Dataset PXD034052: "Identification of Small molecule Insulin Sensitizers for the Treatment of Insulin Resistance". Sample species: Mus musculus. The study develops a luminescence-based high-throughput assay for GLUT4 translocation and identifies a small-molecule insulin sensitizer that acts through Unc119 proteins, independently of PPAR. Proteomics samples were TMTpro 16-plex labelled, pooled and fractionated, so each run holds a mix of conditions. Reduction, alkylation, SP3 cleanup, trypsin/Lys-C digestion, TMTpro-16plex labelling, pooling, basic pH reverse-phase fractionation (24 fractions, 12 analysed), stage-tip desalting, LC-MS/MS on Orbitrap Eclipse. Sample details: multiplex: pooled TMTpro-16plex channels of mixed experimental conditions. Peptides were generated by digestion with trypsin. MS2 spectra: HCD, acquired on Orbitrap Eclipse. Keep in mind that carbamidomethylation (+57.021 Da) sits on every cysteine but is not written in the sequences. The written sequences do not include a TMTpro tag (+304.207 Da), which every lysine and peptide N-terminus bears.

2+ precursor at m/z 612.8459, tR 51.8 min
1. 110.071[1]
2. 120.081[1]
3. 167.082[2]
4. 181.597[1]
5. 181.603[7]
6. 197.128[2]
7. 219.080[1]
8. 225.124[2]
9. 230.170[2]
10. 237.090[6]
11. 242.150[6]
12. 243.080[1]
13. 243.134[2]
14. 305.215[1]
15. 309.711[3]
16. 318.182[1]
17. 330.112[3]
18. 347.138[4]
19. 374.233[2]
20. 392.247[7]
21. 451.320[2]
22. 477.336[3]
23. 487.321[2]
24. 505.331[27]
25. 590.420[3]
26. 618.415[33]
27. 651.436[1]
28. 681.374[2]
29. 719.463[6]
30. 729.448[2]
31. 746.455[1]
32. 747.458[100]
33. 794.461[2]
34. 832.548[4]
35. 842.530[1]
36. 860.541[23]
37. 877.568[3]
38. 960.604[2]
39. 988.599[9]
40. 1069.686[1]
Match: SLLELQMS
Estimated probability: 0.99
Modified residues: only the fixed ones
Elemental formula: C47[13C]7H94N10[15N]2O17S
Calculated monoisotopic mass: 1223.6756 Da
Precursor error: +1.3 ppm
Intensity explained: 86%
Measured neutral mass: 1223.677 Da
Specificity: one end was not made by the enzyme
Residues whose order the peaks leave open: M7-S8
Peak annotations:
  747.46 b4
  618.42 b3
  505.33 b2
  860.54 b5
  988.60 b6
  392.25 b1
  242.15 int LQ
  237.09 y2
  719.46 a4
  347.14 y3-H2O
  832.55 a5
  477.34 a2
  590.42 a3
  243.13 int LE
  225.12 int LE-H2O
  487.32 b2-H2O
  960.60 a6
  729.45 b4-H2O
  305.22 cleaved tag
  219.08 y2-H2O
  842.53 b5-H2O